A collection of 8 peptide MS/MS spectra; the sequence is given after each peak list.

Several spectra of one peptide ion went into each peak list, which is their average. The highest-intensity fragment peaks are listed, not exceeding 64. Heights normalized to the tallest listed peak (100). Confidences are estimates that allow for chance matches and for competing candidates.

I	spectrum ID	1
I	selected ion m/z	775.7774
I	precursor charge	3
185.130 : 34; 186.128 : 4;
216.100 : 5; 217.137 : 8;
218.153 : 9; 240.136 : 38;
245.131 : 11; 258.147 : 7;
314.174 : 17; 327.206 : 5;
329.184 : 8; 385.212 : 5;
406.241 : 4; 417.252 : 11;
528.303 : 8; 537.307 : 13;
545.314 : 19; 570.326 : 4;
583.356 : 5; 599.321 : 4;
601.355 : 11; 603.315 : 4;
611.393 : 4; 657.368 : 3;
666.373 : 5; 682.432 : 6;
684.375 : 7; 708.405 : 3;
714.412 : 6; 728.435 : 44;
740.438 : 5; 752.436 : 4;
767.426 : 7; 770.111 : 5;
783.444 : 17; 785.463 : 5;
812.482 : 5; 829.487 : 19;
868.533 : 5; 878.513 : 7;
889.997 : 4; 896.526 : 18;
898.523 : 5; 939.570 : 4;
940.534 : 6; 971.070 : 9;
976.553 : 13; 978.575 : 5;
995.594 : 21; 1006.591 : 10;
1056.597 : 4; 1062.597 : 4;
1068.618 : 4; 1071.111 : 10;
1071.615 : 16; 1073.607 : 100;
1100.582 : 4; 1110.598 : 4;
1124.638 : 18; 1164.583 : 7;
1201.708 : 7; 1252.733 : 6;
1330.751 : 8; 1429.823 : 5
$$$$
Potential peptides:
1) ALEAGKNVLVEKPFTPTIAQAK	good
2) ALEAGKNVLVEKPFTPTLAQAK	speculative
Calculated mass: 2324.3104 Da
Share of listed intensity explained: 82%
Fragment assignments, taking the likeliest candidate: b2 at 185.130, int. GK at 186.128, int. PF-CO at 217.137, y2 at 218.153, int. EK-H2O at 240.136, int. PF at 245.131, int. EK at 258.147, b3 at 314.174, int. NVL at 327.206, y3-NH3 at 329.184, b4 at 385.212, y8-H2O 2+ at 406.241, y4 at 417.252, y10-H2O 2+ at 528.303, y10 2+ at 537.307, b6 at 570.326, y11 2+ at 601.355, y12-NH3 2+ at 657.368, b7 at 684.375, y20 3+ at 714.412, y7 at 728.435, parent-NH3 3+ at 770.111, b8 at 783.444, y8 at 829.487, a9 at 868.533, y16 2+ at 878.513, b17-NH3 2+ at 889.997, b9 at 896.526, y18 2+ at 971.070, y9 at 976.553, b10-NH3 at 978.575, b10 at 995.594, y19 2+ at 1006.591, y20-NH3 2+ at 1062.597, y20 2+ at 1071.111, y20 2+ 13C at 1071.615, y10 at 1073.607, b11 at 1124.638, y11 at 1201.708, b12 at 1252.733, y12 at 1330.751, y13 at 1429.823

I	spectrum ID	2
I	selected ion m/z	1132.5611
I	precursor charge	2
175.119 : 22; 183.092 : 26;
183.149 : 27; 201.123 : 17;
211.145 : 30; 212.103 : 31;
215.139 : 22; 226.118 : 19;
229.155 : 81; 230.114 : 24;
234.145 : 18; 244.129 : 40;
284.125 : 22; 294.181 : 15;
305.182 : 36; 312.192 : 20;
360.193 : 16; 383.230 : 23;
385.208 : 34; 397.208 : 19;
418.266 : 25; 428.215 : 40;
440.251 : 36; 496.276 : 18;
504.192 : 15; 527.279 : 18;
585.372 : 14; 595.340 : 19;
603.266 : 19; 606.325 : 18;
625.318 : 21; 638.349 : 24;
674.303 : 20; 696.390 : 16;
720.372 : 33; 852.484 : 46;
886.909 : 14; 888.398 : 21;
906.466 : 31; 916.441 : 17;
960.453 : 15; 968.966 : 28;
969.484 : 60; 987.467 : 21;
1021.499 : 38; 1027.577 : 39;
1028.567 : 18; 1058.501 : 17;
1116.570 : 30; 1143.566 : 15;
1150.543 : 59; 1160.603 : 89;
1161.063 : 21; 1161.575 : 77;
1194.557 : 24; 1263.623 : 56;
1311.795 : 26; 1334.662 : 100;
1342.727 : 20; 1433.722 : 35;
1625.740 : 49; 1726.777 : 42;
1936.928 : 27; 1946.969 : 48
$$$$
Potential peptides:
1) LGVDPLTC(+31.99)VALEDSVNGMIASK	firm
Calculated mass: 2263.1076 Da
Share of listed intensity explained: 28%
Organism: Escherichia coli
Fragment assignments: y2 at 234.145, int. PLT-H2O at 294.181, y3 at 305.182, int. PLT at 312.192, b4 at 385.208, y4 at 418.266, b6 at 595.340, y6 at 606.325, b7 at 696.390, y7 at 720.372, y9 at 906.466, y10 at 1021.499, y11 at 1150.543, y12 at 1263.623, y13 at 1334.662, y14 at 1433.722

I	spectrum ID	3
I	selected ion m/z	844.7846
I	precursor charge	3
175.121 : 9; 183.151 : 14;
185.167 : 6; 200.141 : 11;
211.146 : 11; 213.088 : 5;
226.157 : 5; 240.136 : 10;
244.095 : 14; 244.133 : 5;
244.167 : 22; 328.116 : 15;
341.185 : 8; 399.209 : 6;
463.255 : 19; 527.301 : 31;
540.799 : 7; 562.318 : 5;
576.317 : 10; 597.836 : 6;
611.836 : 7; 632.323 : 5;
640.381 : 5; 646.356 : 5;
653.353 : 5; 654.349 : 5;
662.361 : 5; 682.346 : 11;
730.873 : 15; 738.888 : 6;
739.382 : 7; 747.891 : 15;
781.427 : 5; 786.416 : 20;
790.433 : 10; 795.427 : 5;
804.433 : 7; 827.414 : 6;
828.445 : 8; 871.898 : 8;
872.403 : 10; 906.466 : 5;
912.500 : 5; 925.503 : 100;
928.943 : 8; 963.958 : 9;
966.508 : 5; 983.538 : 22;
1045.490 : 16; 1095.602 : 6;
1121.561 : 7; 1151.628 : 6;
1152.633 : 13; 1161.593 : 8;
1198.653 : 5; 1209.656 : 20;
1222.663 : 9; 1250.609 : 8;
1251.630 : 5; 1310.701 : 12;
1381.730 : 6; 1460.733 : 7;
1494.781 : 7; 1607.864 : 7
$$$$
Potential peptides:
1) (+43.01)-EAIKRAEAAPAATGGGIPGMLPWPK	firm
Calculated mass: 2531.3319 Da
Share of listed intensity explained: 68%
Organism: Escherichia coli
Fragment assignments: int. IP-CO at 183.151, int. IP at 211.146, y2-H2O at 226.157, int. AAP at 240.136, b2 at 244.095, int. AAT at 244.133, y2 at 244.167, int. PAAT at 341.185, int. IPGM at 399.209, y8 2+ at 463.255, y4 at 527.301, b10 2+ at 540.799, b11 2+ at 576.317, b12 2+ at 611.836, y5 at 640.381, b13-H2O 2+ at 653.353, b13 2+ at 662.361, int. PGMLPW at 682.346, b16-H2O 2+ at 738.888, b16-NH3 2+ at 739.382, b16 2+ at 747.891, b17-H2O 2+ at 795.427, b17 2+ at 804.433, y7 at 828.445, b8 at 912.500, y8 at 925.503, b9-NH3 at 966.508, b9 at 983.538, y10 at 1095.602, b11 at 1151.628, y11 at 1152.633, y12 at 1209.656, b12 at 1222.663, y13 at 1310.701, y14 at 1381.730, b16 at 1494.781, b17 at 1607.864

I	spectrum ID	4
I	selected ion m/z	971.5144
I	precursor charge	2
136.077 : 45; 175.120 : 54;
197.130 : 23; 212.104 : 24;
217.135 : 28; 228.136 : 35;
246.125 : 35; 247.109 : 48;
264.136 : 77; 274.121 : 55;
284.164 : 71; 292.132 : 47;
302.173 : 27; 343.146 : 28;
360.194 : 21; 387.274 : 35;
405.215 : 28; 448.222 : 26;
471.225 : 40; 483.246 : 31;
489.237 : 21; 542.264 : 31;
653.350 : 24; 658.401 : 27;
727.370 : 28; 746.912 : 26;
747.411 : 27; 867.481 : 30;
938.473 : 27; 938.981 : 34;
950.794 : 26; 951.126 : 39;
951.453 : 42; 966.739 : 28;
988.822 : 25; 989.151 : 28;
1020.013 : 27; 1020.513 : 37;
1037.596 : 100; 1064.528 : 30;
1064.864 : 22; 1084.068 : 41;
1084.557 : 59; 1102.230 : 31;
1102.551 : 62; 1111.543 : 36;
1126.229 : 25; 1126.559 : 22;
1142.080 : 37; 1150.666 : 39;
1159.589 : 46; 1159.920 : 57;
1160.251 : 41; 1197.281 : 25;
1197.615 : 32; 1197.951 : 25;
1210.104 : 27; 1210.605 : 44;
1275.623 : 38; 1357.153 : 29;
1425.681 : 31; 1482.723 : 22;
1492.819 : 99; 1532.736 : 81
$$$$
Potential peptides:
1) STIF(+0.98)PNMIGLTIAVHNGR	good
Calculated mass: 1941.0142 Da
Share of listed intensity explained: 25%
Organism: Escherichia coli
Fragment assignments: y1 at 175.120, b3-H2O at 284.164, b3 at 302.173, int. PNM at 343.146, y4 at 483.246, y6 at 653.350, y14 2+ at 746.912, y14 2+ 13C at 747.411, y8 at 867.481, y10 at 1037.596, y11 at 1150.666, b11-NH3 at 1159.589, y14 at 1492.819

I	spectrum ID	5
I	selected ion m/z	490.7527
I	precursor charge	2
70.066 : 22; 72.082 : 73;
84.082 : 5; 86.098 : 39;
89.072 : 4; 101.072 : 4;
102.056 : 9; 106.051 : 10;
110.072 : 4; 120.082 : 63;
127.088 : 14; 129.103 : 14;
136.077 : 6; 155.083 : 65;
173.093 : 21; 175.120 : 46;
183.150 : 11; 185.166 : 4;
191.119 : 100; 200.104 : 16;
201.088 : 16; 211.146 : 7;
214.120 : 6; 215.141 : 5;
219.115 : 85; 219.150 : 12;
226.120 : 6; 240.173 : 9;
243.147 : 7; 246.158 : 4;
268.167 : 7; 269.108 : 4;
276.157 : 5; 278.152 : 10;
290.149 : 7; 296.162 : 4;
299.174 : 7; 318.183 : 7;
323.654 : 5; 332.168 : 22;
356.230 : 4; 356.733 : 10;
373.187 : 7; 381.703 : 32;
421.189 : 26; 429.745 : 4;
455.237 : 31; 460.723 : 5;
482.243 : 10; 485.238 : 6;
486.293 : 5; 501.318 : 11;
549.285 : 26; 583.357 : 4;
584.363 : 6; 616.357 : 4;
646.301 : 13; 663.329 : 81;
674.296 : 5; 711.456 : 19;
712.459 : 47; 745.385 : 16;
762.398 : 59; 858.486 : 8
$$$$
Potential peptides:
1) AFVNKMDR	firm
Calculated mass: 979.4909 Da
Share of listed intensity explained: 59%
Organism: Escherichia coli
Fragment assignments: immonium V at 72.082, immonium K-NH3 at 84.082, immonium F at 120.082, y1 at 175.120, a2 at 191.119, int. VN at 214.120, b2 at 219.115, int. NK at 243.147, y2 at 290.149, b3 at 318.183, y5-NH3 2+ at 323.654, y5 2+ at 332.168, y6-NH3 2+ at 373.187, y6 2+ at 381.703, y3 at 421.189, y7 2+ at 455.237, parent-NH3 2+ at 482.243, y4 at 549.285, y5-NH3 at 646.301, y5 at 663.329, y6 at 762.398

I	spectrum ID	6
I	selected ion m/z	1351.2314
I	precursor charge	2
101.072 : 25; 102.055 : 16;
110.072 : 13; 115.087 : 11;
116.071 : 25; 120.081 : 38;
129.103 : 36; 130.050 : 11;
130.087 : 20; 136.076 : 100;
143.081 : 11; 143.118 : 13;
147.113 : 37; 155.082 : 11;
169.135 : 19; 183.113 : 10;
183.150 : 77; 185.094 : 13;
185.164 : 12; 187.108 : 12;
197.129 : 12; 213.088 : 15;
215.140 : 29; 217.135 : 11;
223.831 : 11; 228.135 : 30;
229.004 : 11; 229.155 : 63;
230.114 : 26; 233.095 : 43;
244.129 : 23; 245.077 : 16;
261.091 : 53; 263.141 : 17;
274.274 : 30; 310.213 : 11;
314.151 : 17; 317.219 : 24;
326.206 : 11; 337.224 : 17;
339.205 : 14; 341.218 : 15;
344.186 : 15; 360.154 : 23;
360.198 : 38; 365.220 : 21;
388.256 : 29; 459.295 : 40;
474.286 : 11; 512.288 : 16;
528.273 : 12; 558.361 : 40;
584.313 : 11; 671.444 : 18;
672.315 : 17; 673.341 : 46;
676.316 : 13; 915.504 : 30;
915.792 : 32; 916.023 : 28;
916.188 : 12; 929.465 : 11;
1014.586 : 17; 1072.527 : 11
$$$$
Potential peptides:
1) EMLPIVDKPM(+15.99)IQYIVDEIVAAGIK	good
Calculated mass: 2700.4482 Da
Share of listed intensity explained: 35%
Organism: Escherichia coli
Fragment assignments: immonium Q at 101.072, a1 at 102.055, y1-H2O at 129.103, y1-NH3 at 130.087, immonium Y at 136.076, y1 at 147.113, a2 at 233.095, b2 at 261.091, int. PIV at 310.213, y3 at 317.219, y4 at 388.256, y5 at 459.295, y6 at 558.361, b5 at 584.313, y7 at 671.444, y10 at 1014.586

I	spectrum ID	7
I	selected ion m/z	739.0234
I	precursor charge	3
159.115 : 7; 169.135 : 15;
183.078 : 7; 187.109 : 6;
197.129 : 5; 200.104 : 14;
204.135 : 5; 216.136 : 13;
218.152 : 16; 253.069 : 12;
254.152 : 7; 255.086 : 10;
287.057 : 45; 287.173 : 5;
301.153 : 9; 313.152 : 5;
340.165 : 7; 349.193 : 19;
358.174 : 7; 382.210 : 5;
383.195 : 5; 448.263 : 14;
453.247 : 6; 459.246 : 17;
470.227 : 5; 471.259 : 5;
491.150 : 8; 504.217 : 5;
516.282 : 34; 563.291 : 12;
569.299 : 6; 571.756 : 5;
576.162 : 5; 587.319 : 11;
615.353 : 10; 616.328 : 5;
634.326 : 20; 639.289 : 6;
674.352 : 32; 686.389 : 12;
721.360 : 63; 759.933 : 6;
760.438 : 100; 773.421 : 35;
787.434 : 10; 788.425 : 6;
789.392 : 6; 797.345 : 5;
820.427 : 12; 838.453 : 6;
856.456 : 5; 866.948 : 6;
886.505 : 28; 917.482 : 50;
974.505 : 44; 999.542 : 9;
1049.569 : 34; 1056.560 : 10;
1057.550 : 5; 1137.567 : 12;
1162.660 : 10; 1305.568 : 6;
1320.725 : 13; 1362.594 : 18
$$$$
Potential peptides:
1) MSKAGASLATC(+57.02)YGPVSADVMAK	good
Calculated mass: 2214.0483 Da
Share of listed intensity explained: 33%
Fragment assignments: int. AGA at 200.104, y2 at 218.152, int. GPV at 254.152, int. SKA at 287.173, y3 at 349.193, y4 at 448.263, y9 2+ at 459.246, int. PVSAD at 470.227, y5 at 563.291, int. PVSADV at 569.299, y6 at 634.326, y7 at 721.360, y8 at 820.427, y9 at 917.482, y10 at 974.505, y11 at 1137.567

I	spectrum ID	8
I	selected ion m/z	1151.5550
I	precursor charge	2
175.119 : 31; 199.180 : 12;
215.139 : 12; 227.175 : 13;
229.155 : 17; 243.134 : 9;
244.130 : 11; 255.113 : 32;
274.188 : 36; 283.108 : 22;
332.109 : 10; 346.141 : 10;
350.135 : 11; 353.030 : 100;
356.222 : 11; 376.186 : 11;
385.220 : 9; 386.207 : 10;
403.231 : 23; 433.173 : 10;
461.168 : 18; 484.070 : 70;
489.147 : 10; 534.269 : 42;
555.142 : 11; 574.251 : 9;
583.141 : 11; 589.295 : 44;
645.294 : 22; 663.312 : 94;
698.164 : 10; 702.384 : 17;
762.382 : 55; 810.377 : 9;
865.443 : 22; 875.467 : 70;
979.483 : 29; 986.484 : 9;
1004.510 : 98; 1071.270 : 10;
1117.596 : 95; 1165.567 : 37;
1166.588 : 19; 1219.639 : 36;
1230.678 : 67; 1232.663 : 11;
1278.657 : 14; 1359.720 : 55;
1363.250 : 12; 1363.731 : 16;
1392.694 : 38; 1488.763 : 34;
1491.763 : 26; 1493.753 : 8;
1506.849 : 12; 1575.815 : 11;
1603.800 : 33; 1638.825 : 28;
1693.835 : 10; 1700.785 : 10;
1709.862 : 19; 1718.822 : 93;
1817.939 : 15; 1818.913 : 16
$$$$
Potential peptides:
1) ESDFLAF(+0.98)VNLWNYLGEQQK	firm
Calculated mass: 2301.0954 Da
Share of listed intensity explained: 21%
Organism: Escherichia coli
Fragment assignments: b3 at 332.109, int. SDF at 350.135, int. DFL at 376.186, y3-H2O at 385.220, y3-NH3 at 386.207, y3 at 403.231, b4-H2O at 461.168, b5-H2O at 574.251, y5 at 589.295, b6-H2O at 645.294, y6 at 702.384, y7 at 865.443, y8 at 979.483, y9 at 1165.567, y9 13C at 1166.588, y10 at 1278.657, y11 at 1392.694, y12 at 1491.763, y14-NH3 at 1693.835

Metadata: The origin of the sample is Escherichia coli. For these spectra the fragmentation method was HCD.